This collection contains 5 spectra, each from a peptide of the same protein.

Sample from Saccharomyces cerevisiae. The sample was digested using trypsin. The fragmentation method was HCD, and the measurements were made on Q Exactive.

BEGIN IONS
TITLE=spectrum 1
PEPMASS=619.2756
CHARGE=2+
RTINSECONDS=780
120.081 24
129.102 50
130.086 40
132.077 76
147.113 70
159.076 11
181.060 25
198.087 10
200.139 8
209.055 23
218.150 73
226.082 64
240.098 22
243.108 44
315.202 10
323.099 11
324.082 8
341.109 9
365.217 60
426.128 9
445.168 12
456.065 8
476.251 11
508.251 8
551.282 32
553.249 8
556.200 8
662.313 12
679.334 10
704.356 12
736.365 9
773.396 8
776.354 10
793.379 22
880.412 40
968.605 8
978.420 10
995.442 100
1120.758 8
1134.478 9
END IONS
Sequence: NQDSNQE(+57.02)FAK
Confidence: 0.90
Marked peaks: y1 = 147.113, y2 = 218.150, y3 = 365.217, y4 = 551.282, y5 = 679.334, y6 = 793.379, y7 = 880.412, y8 = 995.442, b2 = 243.108, b4 = 445.168, y1-H2O = 129.102, y1-NH3 = 130.086, y2-H2O = 200.139, y5-NH3 = 662.313, y6-NH3 = 776.354, y8-NH3 = 978.420, y9-H2O(2+) = 553.249, b2-NH3 = 226.082, b3-NH3 = 341.109, immonium F = 120.081

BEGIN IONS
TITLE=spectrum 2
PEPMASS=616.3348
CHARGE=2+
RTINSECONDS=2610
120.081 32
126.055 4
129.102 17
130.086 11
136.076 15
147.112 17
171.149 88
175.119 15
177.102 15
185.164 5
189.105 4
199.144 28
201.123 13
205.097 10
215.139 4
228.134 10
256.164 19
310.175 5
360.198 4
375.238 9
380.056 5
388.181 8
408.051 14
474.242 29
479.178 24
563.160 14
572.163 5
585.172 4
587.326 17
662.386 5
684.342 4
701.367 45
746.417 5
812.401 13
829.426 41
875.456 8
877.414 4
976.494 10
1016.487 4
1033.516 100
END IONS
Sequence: VVGFQNLNNAR
Confidence: 0.90
Marked peaks: y1 = 175.119, y3 = 360.198, y4 = 474.242, y5 = 587.326, y6 = 701.367, y7 = 829.426, y8 = 976.494, y9 = 1033.516, b2 = 199.144, b3 = 256.164, y6-NH3 = 684.342, y7-NH3 = 812.401, y9-NH3 = 1016.487, a2 = 171.149, int(GF-CO) = 177.102, int(GF) = 205.097, int(NL) = 228.134, immonium F = 120.081

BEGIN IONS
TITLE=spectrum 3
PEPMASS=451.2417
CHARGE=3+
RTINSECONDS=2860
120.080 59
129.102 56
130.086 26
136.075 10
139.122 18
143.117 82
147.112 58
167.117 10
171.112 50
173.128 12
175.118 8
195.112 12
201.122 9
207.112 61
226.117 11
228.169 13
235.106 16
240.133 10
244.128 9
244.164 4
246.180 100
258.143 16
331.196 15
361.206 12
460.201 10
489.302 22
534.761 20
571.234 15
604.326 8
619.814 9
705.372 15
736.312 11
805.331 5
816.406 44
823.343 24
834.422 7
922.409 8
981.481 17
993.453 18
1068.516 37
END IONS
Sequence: IGLSFT(+27.99)TDKDVK
Confidence: 0.85
Marked peaks: y1 = 147.112, y2 = 246.180, y3 = 361.206, y4 = 489.302, y5 = 604.326, y6 = 705.372, y7 = 834.422, y8 = 981.481, y9 = 1068.516, y9(2+) = 534.761, y11(2+) = 619.814, b2 = 171.112, y1-H2O = 129.102, y1-NH3 = 130.086, y2-H2O = 228.169, y7-H2O = 816.406, a2 = 143.117, int(LS-CO) = 173.128, int(LS) = 201.122, int(SF-CO) = 207.112, int(SF) = 235.106, int(GLS-H2O) = 240.133, int(DK) = 244.128, int(GLS) = 258.143, int(TDKD) = 460.201, immonium F = 120.080

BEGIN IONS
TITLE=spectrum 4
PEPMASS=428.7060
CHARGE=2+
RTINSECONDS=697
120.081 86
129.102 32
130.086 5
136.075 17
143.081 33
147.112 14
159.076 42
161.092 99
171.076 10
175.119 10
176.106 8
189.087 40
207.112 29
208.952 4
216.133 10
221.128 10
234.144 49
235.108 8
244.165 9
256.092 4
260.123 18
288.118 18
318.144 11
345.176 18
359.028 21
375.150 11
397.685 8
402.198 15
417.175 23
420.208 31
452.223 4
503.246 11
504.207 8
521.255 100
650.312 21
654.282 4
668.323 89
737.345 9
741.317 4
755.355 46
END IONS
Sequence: TSFTE(+57.02)SK
Confidence: 0.90
Marked peaks: y1 = 147.112, y2 = 234.144, y3 = 420.208, y4 = 521.255, y5 = 668.323, y6 = 755.355, b2 = 189.087, y1-H2O = 129.102, y1-NH3 = 130.086, y2-H2O = 216.133, y3-H2O = 402.198, y4-H2O = 503.246, y5-H2O = 650.312, y6-H2O = 737.345, b2-H2O = 171.076, b3-H2O = 318.144, a2 = 161.092, int(SF-CO) = 207.112, int(SF) = 235.108, int(TE(+57.02)-CO) = 260.123, int(TE(+57.02)) = 288.118, int(TE(+57.02)S) = 375.150, immonium F = 120.081

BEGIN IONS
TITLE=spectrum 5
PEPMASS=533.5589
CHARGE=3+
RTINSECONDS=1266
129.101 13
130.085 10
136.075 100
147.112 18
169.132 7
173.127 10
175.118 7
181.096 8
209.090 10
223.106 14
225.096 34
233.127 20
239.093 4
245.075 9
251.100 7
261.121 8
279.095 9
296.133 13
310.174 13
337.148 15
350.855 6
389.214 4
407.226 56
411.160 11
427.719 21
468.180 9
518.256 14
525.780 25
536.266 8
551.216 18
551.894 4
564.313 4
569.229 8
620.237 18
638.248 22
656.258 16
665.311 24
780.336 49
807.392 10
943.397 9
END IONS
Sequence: SHADGTSYDEEPYK
Confidence: 0.99
Marked peaks: y1 = 147.112, y2 = 310.174, y3 = 407.226, y4 = 536.266, y5 = 665.311, y6 = 780.336, y7 = 943.397, b2 = 225.096, b3 = 296.133, b4 = 411.160, b5 = 468.180, b6 = 569.229, b7 = 656.258, y1-H2O = 129.101, y1-NH3 = 130.085, y3-H2O = 389.214, y4-H2O = 518.256, b6-H2O = 551.216, b7-H2O = 638.248, int(SY-CO) = 223.106, int(PY-CO) = 233.127, int(DE) = 245.075, int(SY) = 251.100, int(PY) = 261.121, int(YD) = 279.095, immonium Y = 136.075

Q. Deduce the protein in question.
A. Dolichyl-diphosphooligosaccharide--protein glycosyltransferase subunit WBP1 (WBP1, P33767).

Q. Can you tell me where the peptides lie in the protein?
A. TSFTESK (197-203), VVGFQNLNNAR (218-228), NQDSNQEFAK (242-251), SHADGTSYDEEPYK (272-285), IGLSFTTDKDVK (362-373).

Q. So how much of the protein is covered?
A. Coverage: 54 of 430 residues, 13%.